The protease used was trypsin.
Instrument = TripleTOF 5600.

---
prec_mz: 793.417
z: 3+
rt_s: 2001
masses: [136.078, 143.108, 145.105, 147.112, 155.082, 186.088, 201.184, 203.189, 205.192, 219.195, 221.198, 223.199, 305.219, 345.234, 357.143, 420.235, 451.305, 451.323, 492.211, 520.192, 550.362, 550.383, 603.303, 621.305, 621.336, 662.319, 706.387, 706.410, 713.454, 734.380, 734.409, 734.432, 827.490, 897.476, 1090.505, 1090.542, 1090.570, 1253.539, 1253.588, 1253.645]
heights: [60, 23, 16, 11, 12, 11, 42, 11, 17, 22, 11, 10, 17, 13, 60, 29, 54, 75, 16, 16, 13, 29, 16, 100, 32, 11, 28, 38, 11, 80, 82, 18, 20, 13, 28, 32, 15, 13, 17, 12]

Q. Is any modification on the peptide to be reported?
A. Yes. Mods: an iTRAQ 8-plex tag on the N-terminus and an iTRAQ 8-plex tag on K16.

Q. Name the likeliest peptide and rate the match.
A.
1. [iTRAQ8plex]-DSNIPGSDYINANYVK[iTRAQ8plex] [99%]

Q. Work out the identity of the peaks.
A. imm Y at 136.078, int. PG at 155.082, int. NA at 186.088, b1 at 420.235, y1 at 451.323, y2 at 550.383, b3-H2O at 603.303, b3 at 621.305, y3 at 713.454, b4 at 734.409, y4 at 827.490, b8 at 1090.542, b9 at 1253.588

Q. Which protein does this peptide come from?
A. Tyrosine-protein phosphatase non-receptor type (PTPN6, A0ABI7YN24), residues 293 to 308.

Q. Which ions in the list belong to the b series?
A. b1, b3, b4, b8 and b9.

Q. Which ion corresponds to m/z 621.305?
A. The peak at m/z 621.305 is b3: the first 3 residues (DSN), charge 1+.

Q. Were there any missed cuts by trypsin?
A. Zero missed sites.